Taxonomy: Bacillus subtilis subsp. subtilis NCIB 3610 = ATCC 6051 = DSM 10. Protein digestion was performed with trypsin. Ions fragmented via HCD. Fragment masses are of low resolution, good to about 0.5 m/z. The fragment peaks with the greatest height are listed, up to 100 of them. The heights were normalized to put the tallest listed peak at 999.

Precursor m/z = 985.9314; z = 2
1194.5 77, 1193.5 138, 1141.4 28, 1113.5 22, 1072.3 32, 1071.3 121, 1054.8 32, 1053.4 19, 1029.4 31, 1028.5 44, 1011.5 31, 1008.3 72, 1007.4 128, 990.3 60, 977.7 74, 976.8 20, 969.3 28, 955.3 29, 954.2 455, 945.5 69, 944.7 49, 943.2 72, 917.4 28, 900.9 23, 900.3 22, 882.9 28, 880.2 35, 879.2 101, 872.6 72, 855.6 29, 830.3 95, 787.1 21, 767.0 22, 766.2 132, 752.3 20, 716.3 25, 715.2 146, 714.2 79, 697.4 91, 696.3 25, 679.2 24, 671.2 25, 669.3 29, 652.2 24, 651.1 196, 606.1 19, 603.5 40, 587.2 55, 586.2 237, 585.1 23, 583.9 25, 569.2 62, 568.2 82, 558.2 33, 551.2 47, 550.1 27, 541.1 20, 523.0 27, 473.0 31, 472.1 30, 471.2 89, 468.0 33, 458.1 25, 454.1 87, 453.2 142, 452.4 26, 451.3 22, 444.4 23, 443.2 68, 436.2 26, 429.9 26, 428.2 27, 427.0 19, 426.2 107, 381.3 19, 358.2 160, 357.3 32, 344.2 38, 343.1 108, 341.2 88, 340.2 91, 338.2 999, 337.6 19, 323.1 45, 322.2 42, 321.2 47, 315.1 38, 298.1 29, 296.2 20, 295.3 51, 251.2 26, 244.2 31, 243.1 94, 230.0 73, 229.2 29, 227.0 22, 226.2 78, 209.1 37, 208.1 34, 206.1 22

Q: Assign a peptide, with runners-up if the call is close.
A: KNDIDQWQLDM(+15.99)DDYR (very strong, 99%)

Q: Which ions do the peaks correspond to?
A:
mz,ion
243.1,b(2)
338.2,y(2)
340.2,b(3)-H2O
358.2,b(3)
443.2,a(4)
453.2,y(3) or b(4)-H2O
471.2,b(4)
472.1,b(4)+i
550.1,y(4)-H2O
551.2,y(4)-NH3
558.2,a(5)
568.2,y(4) or b(5)-H2O
586.2,b(5)
587.2,b(5)+i
696.3,b(6)-H2O
697.4,b(6)-NH3
715.2,y(5)
716.3,y(5)+i
830.3,y(6)
1011.5,b(8)-NH3
1028.5,b(8)
1029.4,b(8)+i
1053.4,y(8)-H2O
1071.3,y(8)
1072.3,y(8)+i
1113.5,a(9)
1141.4,b(9)

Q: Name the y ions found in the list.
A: y2, y5, y6 and y8.

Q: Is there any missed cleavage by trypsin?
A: missed=1; after K1.

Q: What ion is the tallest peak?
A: That peak, m/z 338.2, is y(2): the last 2 residues (YR), charge 1+.